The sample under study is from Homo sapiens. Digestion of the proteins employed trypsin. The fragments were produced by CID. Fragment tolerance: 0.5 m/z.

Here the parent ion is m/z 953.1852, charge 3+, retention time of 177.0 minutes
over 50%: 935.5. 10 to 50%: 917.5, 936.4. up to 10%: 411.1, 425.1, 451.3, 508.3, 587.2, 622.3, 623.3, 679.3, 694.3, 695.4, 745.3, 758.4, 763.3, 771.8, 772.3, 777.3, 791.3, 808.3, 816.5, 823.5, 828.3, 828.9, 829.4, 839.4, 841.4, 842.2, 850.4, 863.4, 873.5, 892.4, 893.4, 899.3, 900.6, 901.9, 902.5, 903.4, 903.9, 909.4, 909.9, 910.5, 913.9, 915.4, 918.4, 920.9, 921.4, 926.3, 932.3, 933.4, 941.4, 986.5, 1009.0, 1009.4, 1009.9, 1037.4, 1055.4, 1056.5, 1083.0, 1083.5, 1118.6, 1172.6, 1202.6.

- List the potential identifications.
  - (+304.21)-DPSLVVAGEALDALFDVFADGK(+304.21) | 99%

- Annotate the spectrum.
  451.3 is y1, 508.3 is y2, 623.3 is y3, 694.3 is y4, 841.4 is y5, 1202.6 is y8, 915.4 is b6, 986.5 is b7, 1172.6 is b9, 828.3 is b14^2, 695.4 is y4 M+1